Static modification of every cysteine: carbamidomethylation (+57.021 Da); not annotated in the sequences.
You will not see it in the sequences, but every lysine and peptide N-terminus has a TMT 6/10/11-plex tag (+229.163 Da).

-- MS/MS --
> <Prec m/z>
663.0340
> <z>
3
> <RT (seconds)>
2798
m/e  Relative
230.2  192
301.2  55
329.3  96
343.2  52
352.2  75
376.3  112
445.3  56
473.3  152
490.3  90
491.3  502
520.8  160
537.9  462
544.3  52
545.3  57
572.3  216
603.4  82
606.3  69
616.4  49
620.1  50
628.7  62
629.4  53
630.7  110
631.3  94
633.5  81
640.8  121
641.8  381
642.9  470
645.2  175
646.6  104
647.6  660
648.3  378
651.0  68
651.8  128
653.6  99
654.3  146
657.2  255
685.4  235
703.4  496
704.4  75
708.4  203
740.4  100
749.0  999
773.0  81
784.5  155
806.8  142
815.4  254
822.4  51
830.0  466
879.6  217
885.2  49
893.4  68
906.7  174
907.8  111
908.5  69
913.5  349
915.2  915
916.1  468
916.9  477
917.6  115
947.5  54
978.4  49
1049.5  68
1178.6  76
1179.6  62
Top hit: VNEIVETNRPDS(fo)K
Assignment confidence: 90%
Mass error: +0.7 ppm | Backbone bonds with an ion: 10 of 12 | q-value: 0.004 | Order not shown by the fragments: T7-R9
Fragment matches:
301.2 a1
329.3 b1
352.2 y4++
376.3 y1
473.3 y2-H2O
491.3 y2
537.9 y7++
544.3 a3
572.3 b3
606.3 y3
642.9 b9++
651.8 y9++
657.2 prec-H2O+++
685.4 b4
703.4 y4
704.4 y4 M+1
708.4 y10++
749.0 b11++
773.0 y11++
784.5 b5
806.8 b12++
830.0 y12++
913.5 b6

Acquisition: The sample material stems from Homo sapiens. Sample details: run type: fraction series; strain: Jurkat; material: cells; health: T-cell acute lymphoblastic leukemia cell line; time: 4 hours; tmt channels: vehicle (DMSO) x3, ALV1 1 µM, ALV2 1 µM; fraction: 2. Digestion was done with trypsin. The mass spectrometer used was Orbitrap Fusion Lumos, with CID as the fragmentation method. Fragment m/z values are accurate only to about 0.5.